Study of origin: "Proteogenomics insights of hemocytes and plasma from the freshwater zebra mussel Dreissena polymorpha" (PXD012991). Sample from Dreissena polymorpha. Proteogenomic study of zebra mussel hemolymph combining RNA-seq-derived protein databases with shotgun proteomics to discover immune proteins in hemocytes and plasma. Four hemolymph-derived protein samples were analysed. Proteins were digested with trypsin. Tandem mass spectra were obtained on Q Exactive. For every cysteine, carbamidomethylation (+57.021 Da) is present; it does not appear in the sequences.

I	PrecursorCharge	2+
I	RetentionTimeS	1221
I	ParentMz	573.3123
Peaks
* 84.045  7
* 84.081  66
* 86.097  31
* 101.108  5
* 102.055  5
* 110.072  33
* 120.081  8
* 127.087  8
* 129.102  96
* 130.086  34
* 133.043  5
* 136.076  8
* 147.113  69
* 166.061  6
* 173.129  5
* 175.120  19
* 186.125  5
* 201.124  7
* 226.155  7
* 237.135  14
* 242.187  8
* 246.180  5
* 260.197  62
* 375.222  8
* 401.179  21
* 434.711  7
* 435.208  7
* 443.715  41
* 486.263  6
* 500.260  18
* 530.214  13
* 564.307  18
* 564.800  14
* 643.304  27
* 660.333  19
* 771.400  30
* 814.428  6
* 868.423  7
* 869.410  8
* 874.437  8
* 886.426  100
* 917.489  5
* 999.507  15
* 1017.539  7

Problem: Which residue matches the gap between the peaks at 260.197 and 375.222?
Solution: The gap amounts to 115.025; the matching residue is aspartate (D) at residue mass 115.027.

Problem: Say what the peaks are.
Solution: 147.113 [y1 +K]; 260.197 [y2 +L]; 375.222 [y3 +D]; 401.179 [b3 +RED]; 530.214 [b4 +E]; 643.304 [b5 +L]; 771.400 [b6 +K]; 886.426 [b7 +D]; 443.715 [b7^2+]; 999.507 [b8 +L]; 500.260 [b8^2+]; 129.102 [y1-18]; 130.086 [y1-17]; 242.187 [y2-18]; 868.423 [b7-18]; 869.410 [b7-17]; 434.711 [b7-18^2+]; 435.208 [b7-17^2+]; 564.307 [precursor-18^2+]; 564.800 [precursor-17^2+]; 84.045 [imm E-18]; 84.081 [imm K-17]; 86.097 [imm L/I]; 101.108 [imm K]; 102.055 [imm E]

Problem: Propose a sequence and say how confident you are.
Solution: REDELKDLK
Reliability: 99%

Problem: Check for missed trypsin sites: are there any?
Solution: The sequence shows 2: after R1 and K6.